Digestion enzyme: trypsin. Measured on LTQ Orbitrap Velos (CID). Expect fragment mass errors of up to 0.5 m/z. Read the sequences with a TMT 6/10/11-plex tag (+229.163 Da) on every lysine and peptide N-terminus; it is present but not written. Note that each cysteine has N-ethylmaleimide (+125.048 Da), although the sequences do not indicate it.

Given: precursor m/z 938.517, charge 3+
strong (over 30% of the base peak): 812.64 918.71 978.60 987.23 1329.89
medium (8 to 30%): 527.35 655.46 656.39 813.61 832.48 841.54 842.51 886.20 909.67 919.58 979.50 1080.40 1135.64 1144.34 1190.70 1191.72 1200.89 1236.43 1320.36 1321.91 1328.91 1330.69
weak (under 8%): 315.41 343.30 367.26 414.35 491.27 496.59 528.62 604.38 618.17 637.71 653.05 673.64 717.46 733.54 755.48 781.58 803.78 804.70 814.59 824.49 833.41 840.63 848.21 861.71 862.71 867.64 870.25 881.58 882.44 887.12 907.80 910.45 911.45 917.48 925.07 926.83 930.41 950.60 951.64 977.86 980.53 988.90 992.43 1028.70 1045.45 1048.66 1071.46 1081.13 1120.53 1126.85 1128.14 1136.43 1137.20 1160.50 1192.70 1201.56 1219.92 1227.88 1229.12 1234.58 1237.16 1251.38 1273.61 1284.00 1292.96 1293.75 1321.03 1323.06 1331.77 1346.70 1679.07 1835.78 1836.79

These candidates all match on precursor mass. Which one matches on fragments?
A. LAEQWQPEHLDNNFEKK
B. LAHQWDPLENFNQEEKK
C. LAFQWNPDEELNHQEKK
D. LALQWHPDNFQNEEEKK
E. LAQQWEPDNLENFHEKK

Candidate D.

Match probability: 0.99
Interpreted peaks:
y(11)²⁺	918.71
b(6)	978.60
y(9)²⁺	812.64
y(12)²⁺	987.23
b(4)	655.46
b(6) iso1	979.50
b(8)	1190.70
y(13)²⁺	1080.40
y(16)²⁺	1236.43
b(8) iso1	1191.72
b(5)	841.54
b(3)	527.35
y(11)-H2O²⁺	909.67
y(15)²⁺	1200.89
b(4) iso1	656.39
y(14)²⁺	1144.34
b(2)	414.35
a(6)	950.60
y(3)	862.71
y(8)²⁺	755.48
y(2)	733.54
y(2)²⁺	367.26
b(1)	343.30